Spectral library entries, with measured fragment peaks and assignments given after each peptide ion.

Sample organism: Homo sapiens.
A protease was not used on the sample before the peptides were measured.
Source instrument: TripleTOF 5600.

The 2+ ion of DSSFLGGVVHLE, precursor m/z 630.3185
710.388 = 100 <y7>; 823.472 = 58 <y8>; 398.200 = 35 <y3>; 1125.617 = 27; 653.363 = 27 <y6>; 272.088 = 27 <b3-18>
251.145 = 22; 401.147 = 21; 130.060 = 19; 1085.556 = 18; 433.229 = 18; 1474.696 = 15
596.329 = 15 <y5>; 550.244 = 15 <b5>; 212.103 = 15; 497.272 = 15 <y4>; 450.245 = 14; 522.259 = 14 <a5>
326.190 = 14; 437.158 = 13 <b4>; 223.117 = 13; 970.498 = 13; 203.068 = 13 <b2>; 408.168 = 13
346.163 = 12; 791.309 = 12; 745.374 = 12; 733.298 = 12; 592.252 = 11; 583.355 = 11
731.263 = 11; 2062.880 = 11; 500.204 = 11; 419.163 = 11 <b4-18>; 397.151 = 11; 627.261 = 10
330.130 = 10; 239.152 = 10; 233.149 = 10; 221.015 = 10
Confidence: secure

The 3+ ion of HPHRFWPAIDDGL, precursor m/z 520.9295
1429.674 = 100 <b12>; 235.118 = 72 <b2>; 1429.715 = 53; 1029.511 = 46 <b8>; 1257.660 = 44; 1372.708 = 32
1040.634 = 32; 132.102 = 30 <y1>; 1411.696 = 26; 1354.671 = 26; 706.321 = 24; 354.170 = 23 <b3-18>
1195.601 = 21; 335.231 = 21; 1542.756 = 21; 515.271 = 19; 1372.634 = 19 <b11>; 1011.494 = 19 <b8-18>
892.472 = 19; 706.335 = 18 <b12-18^2+>; 1429.748 = 18; 189.123 = 17 <y2>; 1005.571 = 17; 1001.523 = 17 <a8>
715.314 = 15; 861.438 = 15 <b6>; 1142.574 = 15; 1124.582 = 15 <b9-18>; 629.315 = 15 <b10^2+>; 1292.599 = 14
1195.545 = 12; 833.421 = 12; 1040.039 = 11; 1023.557 = 11; 110.070 = 11 <imm. H>; 853.561 = 11
1411.747 = 11; 1239.598 = 10 <b10-18>; 724.340 = 10; 696.382 = 10
Confidence: secure

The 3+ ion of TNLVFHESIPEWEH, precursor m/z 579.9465
697.283 = 100; 697.292 = 90 <y5>; 697.308 = 72; 1737.838 = 38; 216.096 = 32 <b2>; 900.497 = 28
1522.726 = 27 <y12>; 1737.887 = 26; 267.108 = 25 <y2-18>; 928.469 = 24 <b8>; 697.270 = 23; 1522.744 = 23
156.075 = 22 <y1>; 910.438 = 20 <b8-18>; 542.224 = 20 <internal PEWE>; 471.200 = 19 <y3>; 285.123 = 18 <y2>; 1409.626 = 18
1409.649 = 18 <y11>; 569.254 = 17; 110.072 = 17 <imm. H>; 1737.753 = 17; 1163.509 = 15 <y9>; 697.263 = 15
716.384 = 14; 582.262 = 14 <y9^2+>; 542.214 = 14; 1023.544 = 14 <b9-18>; 1163.533 = 13; 801.456 = 13
501.221 = 13; 216.104 = 13; 1041.539 = 13 <b9>; 1008.468 = 13; 1026.437 = 13 <y8>; 110.080 = 12
567.319 = 12; 695.356 = 12 <b6-17>; 713.348 = 12; 897.419 = 12 <y7>
Confidence: secure

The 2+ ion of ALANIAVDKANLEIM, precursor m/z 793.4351
1103.574 = 100 <y10>; 370.208 = 63 <b4>; 653.381 = 62; 1323.723 = 61 <b13>; 1032.544 = 51 <y9>; 185.129 = 51 <b2>
299.174 = 48 <internal LAN>; 325.175 = 43; 954.529 = 41; 438.262 = 40; 157.134 = 38 <a2>; 243.126 = 37
1933.107 = 36; 353.183 = 31 <b4-17>; 297.158 = 30; 1194.675 = 29 <b12>; 423.214 = 29; 671.336 = 29
1081.608 = 28 <b11>; 965.550 = 28; 556.309 = 27; 136.077 = 27; 540.303 = 27; 770.402 = 27
1495.740 = 27; 861.451 = 26; 662.377 = 25 <b13^2+>; 226.178 = 25; 642.331 = 24; 457.208 = 23
1717.729 = 22; 377.175 = 22; 1068.558 = 22; 789.401 = 22; 320.110 = 21; 263.144 = 21 <y2>
256.167 = 21 <b3>; 310.139 = 21; 522.247 = 21; 712.391 = 21
Confidence: secure